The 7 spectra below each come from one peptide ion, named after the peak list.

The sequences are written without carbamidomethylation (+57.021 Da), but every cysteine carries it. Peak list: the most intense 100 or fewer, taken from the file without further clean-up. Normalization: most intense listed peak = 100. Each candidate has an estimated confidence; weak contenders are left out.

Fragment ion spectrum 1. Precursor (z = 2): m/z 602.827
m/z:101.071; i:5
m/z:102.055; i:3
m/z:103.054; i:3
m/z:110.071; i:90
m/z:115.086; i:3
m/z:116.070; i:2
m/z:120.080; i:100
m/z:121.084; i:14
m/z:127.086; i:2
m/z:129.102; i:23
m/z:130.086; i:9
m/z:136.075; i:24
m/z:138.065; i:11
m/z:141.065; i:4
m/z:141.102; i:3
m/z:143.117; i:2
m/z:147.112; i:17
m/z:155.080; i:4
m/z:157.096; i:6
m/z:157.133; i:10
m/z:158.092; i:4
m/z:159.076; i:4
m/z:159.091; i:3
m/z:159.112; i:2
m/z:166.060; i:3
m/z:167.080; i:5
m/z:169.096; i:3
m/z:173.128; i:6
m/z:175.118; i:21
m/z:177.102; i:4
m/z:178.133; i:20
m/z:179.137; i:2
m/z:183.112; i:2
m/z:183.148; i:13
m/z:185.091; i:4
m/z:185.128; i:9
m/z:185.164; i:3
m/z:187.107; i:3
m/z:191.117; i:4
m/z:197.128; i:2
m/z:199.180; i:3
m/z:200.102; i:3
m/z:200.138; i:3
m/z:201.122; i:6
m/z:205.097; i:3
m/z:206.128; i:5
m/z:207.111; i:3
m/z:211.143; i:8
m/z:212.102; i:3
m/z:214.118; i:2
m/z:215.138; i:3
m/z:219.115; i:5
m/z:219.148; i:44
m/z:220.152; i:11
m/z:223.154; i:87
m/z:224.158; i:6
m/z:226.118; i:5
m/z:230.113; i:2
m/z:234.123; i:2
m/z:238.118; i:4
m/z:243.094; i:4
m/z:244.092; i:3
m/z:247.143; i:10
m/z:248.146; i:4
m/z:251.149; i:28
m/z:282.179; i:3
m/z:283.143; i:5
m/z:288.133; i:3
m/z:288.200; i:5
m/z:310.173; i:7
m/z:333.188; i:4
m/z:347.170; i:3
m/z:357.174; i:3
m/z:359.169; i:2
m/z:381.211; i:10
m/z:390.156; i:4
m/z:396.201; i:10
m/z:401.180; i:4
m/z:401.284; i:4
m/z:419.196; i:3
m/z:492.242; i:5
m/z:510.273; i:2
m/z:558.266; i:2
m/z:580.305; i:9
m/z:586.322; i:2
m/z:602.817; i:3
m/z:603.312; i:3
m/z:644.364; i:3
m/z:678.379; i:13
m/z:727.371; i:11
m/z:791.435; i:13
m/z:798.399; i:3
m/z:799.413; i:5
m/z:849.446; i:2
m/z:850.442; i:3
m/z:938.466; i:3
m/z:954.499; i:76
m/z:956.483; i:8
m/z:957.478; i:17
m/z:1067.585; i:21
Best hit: HIYFNELIR, almost certain
Explained intensity: 53%
Fragment ions: 102.055 (immonium E); 110.071 (immonium H); 120.080 (immonium F); 121.084 (immonium F isotope); 136.075 (immonium Y); 158.092 (y1-NH3); 175.118 (y1); 223.154 (a2); 224.158 (a2 isotope); 244.092 (internal NE); 251.149 (b2); 288.200 (y2); 357.174 (internal NEL); 396.201 (b3-H2O); 401.284 (y3); 644.364 (y5); 791.435 (y6); 954.499 (y7); 1067.585 (y8)

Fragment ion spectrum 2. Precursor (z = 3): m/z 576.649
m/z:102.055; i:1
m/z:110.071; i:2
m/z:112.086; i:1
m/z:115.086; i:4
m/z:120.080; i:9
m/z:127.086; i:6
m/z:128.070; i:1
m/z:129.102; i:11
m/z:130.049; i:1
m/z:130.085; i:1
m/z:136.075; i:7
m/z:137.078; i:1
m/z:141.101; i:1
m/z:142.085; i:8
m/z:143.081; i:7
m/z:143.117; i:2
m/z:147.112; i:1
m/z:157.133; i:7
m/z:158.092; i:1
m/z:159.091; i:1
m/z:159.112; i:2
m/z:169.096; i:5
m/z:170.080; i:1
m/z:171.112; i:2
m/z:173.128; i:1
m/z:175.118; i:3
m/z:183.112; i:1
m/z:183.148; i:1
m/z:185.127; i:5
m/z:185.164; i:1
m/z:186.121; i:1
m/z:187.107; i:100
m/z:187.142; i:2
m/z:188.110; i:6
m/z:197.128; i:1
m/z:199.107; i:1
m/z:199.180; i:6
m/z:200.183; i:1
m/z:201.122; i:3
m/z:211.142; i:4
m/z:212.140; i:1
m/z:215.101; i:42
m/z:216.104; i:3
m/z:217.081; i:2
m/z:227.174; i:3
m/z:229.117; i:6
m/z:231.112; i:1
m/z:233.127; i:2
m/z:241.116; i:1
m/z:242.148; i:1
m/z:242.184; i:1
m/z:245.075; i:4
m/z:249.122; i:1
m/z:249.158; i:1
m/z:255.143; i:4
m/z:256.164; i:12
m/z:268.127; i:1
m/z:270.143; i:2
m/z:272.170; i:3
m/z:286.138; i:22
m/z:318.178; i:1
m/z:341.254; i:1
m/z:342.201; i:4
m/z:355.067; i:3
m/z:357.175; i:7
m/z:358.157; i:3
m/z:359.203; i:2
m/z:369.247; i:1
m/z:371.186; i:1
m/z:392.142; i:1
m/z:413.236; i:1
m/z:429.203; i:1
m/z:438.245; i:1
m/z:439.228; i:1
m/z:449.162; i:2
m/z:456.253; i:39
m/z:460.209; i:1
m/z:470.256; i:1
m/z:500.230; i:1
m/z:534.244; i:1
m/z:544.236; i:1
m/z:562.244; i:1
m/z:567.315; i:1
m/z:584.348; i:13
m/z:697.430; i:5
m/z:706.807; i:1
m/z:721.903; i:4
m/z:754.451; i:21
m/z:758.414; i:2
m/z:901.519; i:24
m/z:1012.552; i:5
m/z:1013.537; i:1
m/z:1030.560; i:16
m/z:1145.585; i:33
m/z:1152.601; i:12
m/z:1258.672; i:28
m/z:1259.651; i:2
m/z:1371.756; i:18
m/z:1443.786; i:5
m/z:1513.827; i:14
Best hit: DVAALLDEFGLKPSPR, almost certain
Explained intensity: 83%
Fragment ions: 102.055 (immonium E); 112.086 (immonium R-NH3); 115.086 (internal AA-CO); 120.080 (immonium F); 143.081 (internal AA); 143.117 (internal VA-CO); 157.133 (internal AL-CO); 158.092 (y1-NH3); 171.112 (internal VA); 175.118 (y1); 185.127 (internal AL); 187.107 (a2); 188.110 (a2 isotope); 199.180 (internal LL-CO); 200.183 (internal LL-CO isotope); 201.122 (internal LD-CO); 215.101 (b2); 216.104 (b2 isotope); 217.081 (internal DE-CO); 227.174 (internal LL); 229.117 (internal LD); 242.148 (internal VAA); 242.184 (internal LK); 245.075 (internal DE); 255.143 (y2-NH3); 256.164 (internal AAL); 268.127 (b3-H2O); 272.170 (y2); 286.138 (b3); 318.178 (internal FGL); 342.201 (internal LLD); 357.175 (b4); 358.157 (internal LDE); 359.203 (y3); 369.247 (internal AALL); 392.142 (internal DEF); 413.236 (internal ALLD); 438.245 (y4-H2O); 439.228 (y4-NH3); 449.162 (internal DEFG); 456.253 (y4); 470.256 (b5); 567.315 (y5-NH3); 584.348 (y5); 697.430 (y6); 721.903 (y13^2+); 754.451 (y7); 901.519 (y8); 1012.552 (y9-H2O); 1013.537 (y9-NH3); 1030.560 (y9); 1145.585 (y10); 1258.672 (y11); 1371.756 (y12); 1513.827 (y14)

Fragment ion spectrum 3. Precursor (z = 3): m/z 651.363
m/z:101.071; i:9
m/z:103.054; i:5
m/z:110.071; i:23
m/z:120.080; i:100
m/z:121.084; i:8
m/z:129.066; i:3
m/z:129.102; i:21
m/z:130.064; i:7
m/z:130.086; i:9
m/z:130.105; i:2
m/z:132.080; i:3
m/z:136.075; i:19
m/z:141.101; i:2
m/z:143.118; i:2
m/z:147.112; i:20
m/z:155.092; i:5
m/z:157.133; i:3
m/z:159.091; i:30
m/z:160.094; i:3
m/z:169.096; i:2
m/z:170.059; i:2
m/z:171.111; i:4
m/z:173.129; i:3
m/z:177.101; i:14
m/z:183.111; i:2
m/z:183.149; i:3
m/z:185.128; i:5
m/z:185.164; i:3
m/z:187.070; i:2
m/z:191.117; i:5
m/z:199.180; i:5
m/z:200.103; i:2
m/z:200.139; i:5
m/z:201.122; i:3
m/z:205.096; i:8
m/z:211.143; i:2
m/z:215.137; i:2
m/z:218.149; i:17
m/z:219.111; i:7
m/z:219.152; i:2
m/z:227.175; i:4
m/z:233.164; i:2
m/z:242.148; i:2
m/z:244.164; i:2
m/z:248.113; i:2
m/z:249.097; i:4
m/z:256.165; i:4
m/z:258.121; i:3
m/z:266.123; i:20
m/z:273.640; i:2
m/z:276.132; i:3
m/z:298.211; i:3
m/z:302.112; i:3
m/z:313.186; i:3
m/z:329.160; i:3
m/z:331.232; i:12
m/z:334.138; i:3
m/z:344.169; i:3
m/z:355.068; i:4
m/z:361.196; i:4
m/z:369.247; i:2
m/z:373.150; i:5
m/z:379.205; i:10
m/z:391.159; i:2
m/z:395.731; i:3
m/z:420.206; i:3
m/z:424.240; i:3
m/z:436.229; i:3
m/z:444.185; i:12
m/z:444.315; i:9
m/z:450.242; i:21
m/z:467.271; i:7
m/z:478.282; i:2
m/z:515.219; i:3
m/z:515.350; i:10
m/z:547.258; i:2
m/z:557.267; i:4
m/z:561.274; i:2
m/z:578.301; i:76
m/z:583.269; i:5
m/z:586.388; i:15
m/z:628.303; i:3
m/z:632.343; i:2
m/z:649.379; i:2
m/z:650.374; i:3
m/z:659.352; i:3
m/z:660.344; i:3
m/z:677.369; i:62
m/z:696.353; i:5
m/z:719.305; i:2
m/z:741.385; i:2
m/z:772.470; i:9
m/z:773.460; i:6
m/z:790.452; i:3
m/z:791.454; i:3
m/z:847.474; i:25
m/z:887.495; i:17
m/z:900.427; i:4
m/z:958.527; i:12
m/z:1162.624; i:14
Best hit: HQLAQVLGFADWAALLAK, almost certain
Explained intensity: 84%
Fragment ions: 101.071 (immonium Q); 110.071 (immonium H); 120.080 (immonium F); 121.084 (immonium F isotope); 129.102 (y1-H2O); 130.086 (y1-NH3); 130.105 (y1-H2O isotope); 143.118 (internal LG-CO); 147.112 (y1); 157.133 (internal LA-CO); 159.091 (immonium W); 160.094 (immonium W isotope); 171.111 (internal LG); 177.101 (internal GF-CO); 185.128 (internal LA); 187.070 (internal AD); 191.117 (internal FA-CO); 199.180 (internal LL-CO); 200.103 (internal AQ); 200.139 (y2-H2O); 201.122 (y2-NH3); 205.096 (internal GF); 218.149 (y2); 219.111 (internal FA); 219.152 (y2 isotope); 227.175 (internal LL); 242.148 (internal QL); 248.113 (b2-H2O); 249.097 (b2-NH3); 256.165 (internal AAL); 258.121 (internal WA); 266.123 (b2); 276.132 (internal GFA); 298.211 (internal ALL); 302.112 (internal DW); 313.186 (internal QLA); 329.160 (internal WAA); 331.232 (y3); 334.138 (internal FAD); 361.196 (b3-H2O); 369.247 (internal AALL); 373.150 (internal ADW); 379.205 (b3); 391.159 (internal GFAD); 395.731 (b7^2+); 424.240 (b8^2+); 444.185 (internal ADWA); 444.315 (y4); 450.242 (b4); 515.350 (y5); 561.274 (b5-NH3); 578.301 (b5); 586.388 (y6); 649.379 (a6); 659.352 (b6-H2O); 660.344 (b6-NH3); 677.369 (b6); 772.470 (y7); 790.452 (b7); 847.474 (b8); 887.495 (y8); 958.527 (y9); 1162.624 (y11)

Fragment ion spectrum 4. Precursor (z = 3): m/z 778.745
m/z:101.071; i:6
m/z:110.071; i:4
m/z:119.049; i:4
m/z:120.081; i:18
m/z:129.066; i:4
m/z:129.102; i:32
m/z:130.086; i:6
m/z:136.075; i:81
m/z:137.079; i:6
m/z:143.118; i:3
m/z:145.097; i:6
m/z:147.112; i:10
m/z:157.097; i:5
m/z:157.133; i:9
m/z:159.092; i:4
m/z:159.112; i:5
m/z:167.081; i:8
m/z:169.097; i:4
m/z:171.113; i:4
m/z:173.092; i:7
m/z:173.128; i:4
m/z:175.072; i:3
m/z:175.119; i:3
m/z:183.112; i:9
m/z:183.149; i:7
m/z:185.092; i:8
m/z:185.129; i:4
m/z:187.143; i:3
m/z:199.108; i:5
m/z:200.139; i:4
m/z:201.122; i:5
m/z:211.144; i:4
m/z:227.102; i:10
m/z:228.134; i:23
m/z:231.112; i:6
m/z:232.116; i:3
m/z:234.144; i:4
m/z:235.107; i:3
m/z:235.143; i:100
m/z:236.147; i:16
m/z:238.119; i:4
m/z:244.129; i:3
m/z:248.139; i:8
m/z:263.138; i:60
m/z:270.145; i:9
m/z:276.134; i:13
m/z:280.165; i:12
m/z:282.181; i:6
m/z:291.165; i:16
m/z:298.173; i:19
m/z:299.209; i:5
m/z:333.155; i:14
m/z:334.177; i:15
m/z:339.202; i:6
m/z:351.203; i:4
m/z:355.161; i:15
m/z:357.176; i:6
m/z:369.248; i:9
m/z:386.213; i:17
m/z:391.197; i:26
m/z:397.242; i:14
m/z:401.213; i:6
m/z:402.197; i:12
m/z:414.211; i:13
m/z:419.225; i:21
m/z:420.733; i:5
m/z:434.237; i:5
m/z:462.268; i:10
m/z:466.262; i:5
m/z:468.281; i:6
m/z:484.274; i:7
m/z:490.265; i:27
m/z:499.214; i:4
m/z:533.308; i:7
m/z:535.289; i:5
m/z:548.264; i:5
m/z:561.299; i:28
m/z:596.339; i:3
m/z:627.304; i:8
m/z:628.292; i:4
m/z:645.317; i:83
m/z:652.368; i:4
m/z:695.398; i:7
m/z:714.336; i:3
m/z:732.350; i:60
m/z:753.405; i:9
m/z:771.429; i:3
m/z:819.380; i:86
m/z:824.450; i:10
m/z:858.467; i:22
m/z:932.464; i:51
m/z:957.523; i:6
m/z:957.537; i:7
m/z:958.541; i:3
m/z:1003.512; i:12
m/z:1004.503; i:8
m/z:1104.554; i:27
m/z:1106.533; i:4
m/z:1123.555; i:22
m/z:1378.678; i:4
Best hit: YVAGVAPSLVSSVTAISSPEQGSK, almost certain
Explained intensity: 78%
Fragment ions: 101.071 (immonium Q); 129.066 (internal AG); 129.102 (y1-H2O); 130.086 (y1-NH3); 136.075 (immonium Y); 137.079 (immonium Y isotope); 143.118 (internal VA-CO); 145.097 (internal TA-CO); 147.112 (y1); 157.097 (internal GV); 157.133 (internal AI-CO); 167.081 (internal PS-H2O); 169.097 (internal AP); 171.113 (internal VA); 173.092 (internal TA); 173.128 (internal SL-CO); 175.072 (internal SS); 183.112 (internal SL-H2O); 185.092 (internal PS); 185.129 (internal AI); 199.108 (internal PE-CO); 201.122 (internal SL); 227.102 (internal PE); 228.134 (internal VAG); 234.144 (y2); 235.143 (a2); 236.147 (a2 isotope); 263.138 (b2); 280.165 (internal PSL-H2O); 291.165 (y3); 298.173 (internal PSL); 334.177 (b3); 355.161 (internal PEQ); 391.197 (b4); 397.242 (internal PSLV); 401.213 (y4-H2O); 402.197 (y4-NH3); 419.225 (y4); 462.268 (a5); 484.274 (internal PSLVS); 490.265 (b5); 499.214 (internal PEQGS); 533.308 (a6); 548.264 (y5); 561.299 (b6); 627.304 (y6-H2O); 628.292 (y6-NH3); 645.317 (y6); 714.336 (y7-H2O); 732.350 (y7); 819.380 (y8); 858.467 (b9); 932.464 (y9); 957.537 (b10); 958.541 (b10 isotope); 1003.512 (y10); 1104.554 (y11)

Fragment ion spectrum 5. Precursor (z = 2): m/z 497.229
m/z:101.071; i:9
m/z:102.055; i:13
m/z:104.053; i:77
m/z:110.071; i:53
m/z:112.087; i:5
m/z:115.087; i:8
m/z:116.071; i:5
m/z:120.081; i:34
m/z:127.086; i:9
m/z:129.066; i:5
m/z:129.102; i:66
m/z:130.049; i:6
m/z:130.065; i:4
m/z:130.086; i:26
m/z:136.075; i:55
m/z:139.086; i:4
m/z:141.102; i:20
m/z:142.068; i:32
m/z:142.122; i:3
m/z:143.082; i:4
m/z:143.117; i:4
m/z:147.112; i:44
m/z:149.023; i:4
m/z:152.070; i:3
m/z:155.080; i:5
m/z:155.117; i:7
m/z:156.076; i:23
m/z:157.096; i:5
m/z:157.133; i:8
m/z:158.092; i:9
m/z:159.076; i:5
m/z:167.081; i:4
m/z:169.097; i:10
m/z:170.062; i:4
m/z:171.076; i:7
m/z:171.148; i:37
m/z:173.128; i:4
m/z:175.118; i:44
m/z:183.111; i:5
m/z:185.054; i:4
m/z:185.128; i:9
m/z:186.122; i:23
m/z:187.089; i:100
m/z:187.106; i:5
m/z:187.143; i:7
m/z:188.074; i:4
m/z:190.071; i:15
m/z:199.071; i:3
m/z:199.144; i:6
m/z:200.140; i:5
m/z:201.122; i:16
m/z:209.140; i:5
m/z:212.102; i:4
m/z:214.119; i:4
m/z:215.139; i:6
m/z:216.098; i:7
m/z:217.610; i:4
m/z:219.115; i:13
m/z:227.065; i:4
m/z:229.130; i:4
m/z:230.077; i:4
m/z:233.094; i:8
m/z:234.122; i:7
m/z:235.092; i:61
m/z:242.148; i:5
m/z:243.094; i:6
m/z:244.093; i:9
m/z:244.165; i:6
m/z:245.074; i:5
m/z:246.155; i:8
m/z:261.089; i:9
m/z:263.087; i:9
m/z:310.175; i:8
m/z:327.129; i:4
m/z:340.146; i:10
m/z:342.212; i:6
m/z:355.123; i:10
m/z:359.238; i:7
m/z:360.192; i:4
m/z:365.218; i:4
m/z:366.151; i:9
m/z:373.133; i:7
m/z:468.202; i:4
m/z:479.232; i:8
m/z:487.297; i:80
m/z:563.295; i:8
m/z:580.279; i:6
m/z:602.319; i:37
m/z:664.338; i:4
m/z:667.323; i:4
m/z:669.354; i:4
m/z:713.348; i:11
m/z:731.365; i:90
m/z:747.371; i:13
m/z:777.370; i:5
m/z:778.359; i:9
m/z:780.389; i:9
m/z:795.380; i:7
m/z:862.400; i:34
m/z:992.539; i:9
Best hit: MMEDGALAR, almost certain
Explained intensity: 36%
Fragment ions: 102.055 (immonium E); 104.053 (immonium M); 112.087 (immonium R-NH3); 158.092 (y1-NH3); 175.118 (y1); 229.130 (y2-NH3); 235.092 (a2); 242.148 (internal GAL); 244.093 (internal DGA); 245.074 (b2-H2O); 246.155 (y2); 263.087 (b2); 342.212 (y3-NH3); 359.238 (y3); 373.133 (internal EDGA); 487.297 (y5); 602.319 (y6); 713.348 (y7-H2O); 731.365 (y7); 862.400 (y8)

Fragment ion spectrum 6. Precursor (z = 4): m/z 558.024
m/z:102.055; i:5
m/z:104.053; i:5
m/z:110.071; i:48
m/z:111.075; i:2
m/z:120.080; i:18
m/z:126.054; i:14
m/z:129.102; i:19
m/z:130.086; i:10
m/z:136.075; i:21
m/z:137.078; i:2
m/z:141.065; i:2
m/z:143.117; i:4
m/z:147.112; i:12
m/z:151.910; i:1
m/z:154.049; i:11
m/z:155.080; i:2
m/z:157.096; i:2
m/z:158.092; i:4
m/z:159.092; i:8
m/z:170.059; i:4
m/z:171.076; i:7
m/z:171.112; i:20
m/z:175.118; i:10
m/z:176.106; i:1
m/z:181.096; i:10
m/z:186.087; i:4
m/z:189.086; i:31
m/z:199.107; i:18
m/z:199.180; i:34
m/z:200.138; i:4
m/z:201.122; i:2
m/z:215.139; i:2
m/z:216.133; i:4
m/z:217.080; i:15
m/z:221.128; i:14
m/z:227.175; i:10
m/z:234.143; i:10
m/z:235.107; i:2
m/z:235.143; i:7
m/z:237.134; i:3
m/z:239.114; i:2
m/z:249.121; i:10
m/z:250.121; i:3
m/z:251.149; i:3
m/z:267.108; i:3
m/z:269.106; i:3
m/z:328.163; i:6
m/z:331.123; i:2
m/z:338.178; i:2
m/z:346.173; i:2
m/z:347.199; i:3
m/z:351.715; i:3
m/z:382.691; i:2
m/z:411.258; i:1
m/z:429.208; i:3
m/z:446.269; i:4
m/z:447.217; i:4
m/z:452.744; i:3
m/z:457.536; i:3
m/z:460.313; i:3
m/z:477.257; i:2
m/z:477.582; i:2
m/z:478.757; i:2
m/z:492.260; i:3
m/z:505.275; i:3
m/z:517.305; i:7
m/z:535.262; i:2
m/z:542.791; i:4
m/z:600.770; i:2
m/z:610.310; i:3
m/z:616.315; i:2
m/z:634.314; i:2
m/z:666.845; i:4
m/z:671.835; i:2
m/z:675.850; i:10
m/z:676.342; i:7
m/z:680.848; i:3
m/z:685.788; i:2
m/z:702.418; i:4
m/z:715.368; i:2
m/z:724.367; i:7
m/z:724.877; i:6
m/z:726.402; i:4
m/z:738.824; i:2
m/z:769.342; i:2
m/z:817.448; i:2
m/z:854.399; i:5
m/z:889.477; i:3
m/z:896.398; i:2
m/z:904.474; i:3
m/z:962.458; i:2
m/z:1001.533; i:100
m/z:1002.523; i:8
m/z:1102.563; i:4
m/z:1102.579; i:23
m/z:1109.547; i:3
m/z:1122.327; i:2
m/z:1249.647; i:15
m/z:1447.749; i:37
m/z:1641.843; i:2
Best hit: SENAMHTVHLGYYHELLSK, highly likely
Explained intensity: 26%
Fragment ions: 102.055 (immonium E); 104.053 (immonium M); 110.071 (immonium H); 111.075 (immonium H isotope); 129.102 (y1-H2O); 130.086 (y1-NH3); 136.075 (immonium Y); 137.078 (immonium Y isotope); 147.112 (y1); 189.086 (a2); 216.133 (y2-H2O); 217.080 (b2); 234.143 (y2); 331.123 (b3); 338.178 (internal HTV); 460.313 (y4); 671.835 (y11-NH3^2+); 726.402 (y6); 889.477 (y7); 1109.547 (y9)

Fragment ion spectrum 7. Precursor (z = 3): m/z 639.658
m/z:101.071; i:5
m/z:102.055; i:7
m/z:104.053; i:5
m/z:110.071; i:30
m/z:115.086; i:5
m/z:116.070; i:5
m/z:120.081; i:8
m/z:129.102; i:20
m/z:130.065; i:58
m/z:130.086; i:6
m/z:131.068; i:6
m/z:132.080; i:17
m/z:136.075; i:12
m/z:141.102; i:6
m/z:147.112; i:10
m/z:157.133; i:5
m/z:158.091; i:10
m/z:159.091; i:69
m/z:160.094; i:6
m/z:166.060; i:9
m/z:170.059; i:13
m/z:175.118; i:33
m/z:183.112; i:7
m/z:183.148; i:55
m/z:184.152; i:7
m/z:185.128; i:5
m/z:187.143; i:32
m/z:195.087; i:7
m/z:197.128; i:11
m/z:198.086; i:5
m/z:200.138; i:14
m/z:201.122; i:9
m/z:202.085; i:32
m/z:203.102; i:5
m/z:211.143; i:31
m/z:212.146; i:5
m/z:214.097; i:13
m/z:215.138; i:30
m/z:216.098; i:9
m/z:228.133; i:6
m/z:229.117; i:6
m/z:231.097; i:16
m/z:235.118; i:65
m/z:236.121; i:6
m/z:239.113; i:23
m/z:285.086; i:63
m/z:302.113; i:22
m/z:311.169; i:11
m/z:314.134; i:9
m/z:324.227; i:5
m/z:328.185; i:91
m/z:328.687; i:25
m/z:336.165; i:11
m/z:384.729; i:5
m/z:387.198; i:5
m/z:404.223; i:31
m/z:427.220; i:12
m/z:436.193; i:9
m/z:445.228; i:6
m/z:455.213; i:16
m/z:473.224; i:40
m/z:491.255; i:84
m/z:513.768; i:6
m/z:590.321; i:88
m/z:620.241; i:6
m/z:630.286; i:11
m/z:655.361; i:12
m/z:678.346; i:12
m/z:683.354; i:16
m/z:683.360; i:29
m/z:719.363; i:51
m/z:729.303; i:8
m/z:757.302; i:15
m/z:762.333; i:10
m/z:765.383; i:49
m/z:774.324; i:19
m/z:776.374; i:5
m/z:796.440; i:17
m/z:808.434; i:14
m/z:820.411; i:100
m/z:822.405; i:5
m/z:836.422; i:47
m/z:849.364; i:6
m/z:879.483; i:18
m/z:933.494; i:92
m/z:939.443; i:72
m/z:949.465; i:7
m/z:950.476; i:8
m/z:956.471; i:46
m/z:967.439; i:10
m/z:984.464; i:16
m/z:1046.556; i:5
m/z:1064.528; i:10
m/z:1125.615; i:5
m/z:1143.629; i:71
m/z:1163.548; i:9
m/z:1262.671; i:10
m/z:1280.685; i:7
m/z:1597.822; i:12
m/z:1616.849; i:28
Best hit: WDPHTHPIITEVSGTAR, almost certain
Explained intensity: 43%
Fragment ions: 102.055 (immonium E); 110.071 (immonium H); 158.091 (y1-NH3); 159.091 (immonium W); 160.094 (immonium W isotope); 175.118 (y1); 302.113 (b2); 324.227 (internal PII); 336.165 (internal PHT); 387.198 (y4-NH3); 404.223 (y4); 436.193 (b7^2+); 473.224 (internal PHTH); 491.255 (y5); 590.321 (y6); 683.360 (internal PHTHPI); 719.363 (y7); 774.324 (b6); 808.434 (y15^2+); 820.411 (y8); 933.494 (y9); 956.471 (a8); 984.464 (b8); 1125.615 (y11-H2O); 1143.629 (y11); 1262.671 (y12-H2O); 1280.685 (y12); 1597.822 (y15-H2O)

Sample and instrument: Peptides were produced with trypsin as the protease. The measurements were made on Q Exactive. Where isotope peaks gave a fragment's charge, it was converted to its singly charged m/z.